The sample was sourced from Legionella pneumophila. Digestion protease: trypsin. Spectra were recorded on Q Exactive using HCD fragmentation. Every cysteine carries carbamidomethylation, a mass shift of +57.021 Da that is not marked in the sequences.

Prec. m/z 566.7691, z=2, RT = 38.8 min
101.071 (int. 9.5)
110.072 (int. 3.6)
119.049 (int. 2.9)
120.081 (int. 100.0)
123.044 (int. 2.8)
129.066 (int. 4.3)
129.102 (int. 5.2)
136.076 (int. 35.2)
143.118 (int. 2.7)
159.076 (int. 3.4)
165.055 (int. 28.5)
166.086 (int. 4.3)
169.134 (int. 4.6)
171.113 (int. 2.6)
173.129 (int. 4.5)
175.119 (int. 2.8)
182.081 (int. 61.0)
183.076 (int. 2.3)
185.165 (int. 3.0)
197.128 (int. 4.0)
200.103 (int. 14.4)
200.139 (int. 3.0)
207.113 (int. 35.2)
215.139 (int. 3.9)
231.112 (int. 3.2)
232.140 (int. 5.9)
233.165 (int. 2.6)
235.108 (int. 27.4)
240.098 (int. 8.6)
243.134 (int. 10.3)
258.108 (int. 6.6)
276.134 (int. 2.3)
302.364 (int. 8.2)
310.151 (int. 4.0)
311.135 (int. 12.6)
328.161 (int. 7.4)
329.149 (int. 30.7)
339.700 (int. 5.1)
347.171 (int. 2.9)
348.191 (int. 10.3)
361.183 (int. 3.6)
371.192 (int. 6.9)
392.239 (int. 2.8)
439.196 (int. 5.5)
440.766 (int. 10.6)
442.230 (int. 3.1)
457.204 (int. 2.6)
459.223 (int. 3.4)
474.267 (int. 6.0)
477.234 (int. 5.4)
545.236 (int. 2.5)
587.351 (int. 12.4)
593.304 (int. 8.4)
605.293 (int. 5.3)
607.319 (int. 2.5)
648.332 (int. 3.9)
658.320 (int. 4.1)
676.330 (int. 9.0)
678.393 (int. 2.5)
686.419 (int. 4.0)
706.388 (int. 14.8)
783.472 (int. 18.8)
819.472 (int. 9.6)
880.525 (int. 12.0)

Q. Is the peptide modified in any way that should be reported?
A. No, there is none to report.

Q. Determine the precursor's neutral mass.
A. Multiplying (m/z − 1.00728) by 2 gives a neutral mass of 1131.524 Da.

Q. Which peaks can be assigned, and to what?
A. 182.081 -> y1 | 329.149 -> y2 | 457.204 -> y3 | 235.108 -> b2 | 348.191 -> b3 | 477.234 -> b4 | 605.293 -> b5 | 676.330 -> b6 | 439.196 -> y3-18 | 459.223 -> b4-18 | 658.320 -> b6-18 | 207.113 -> a2 | 648.332 -> a6 | 200.103 -> int(QA) | 215.139 -> int(IE-28) | 240.098 -> int(EQ-18) | 243.134 -> int(IE) | 258.108 -> int(EQ) | 276.134 -> int(QF) | 328.161 -> int(QAQ) | 347.171 -> int(AQF) | 371.192 -> int(IEQ) | 442.230 -> int(IEQA) | 101.071 -> imm(Q) | 120.081 -> imm(F) | 136.076 -> imm(Y)

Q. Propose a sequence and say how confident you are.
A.
- SFIEQAQFY (confidence 99%)

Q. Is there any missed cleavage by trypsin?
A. None were missed.

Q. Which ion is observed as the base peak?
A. The annotation at m/z 120.081 is imm(F), which stands for the immonium ion of phenylalanine.

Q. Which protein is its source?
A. DUF962 domain-containing protein (JBJ86_13545, A0AAN5PJ60), residues 3 to 11; it is shared, with other genes numbering 3.

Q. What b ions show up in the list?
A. b2, b3, b4, b5 and b6.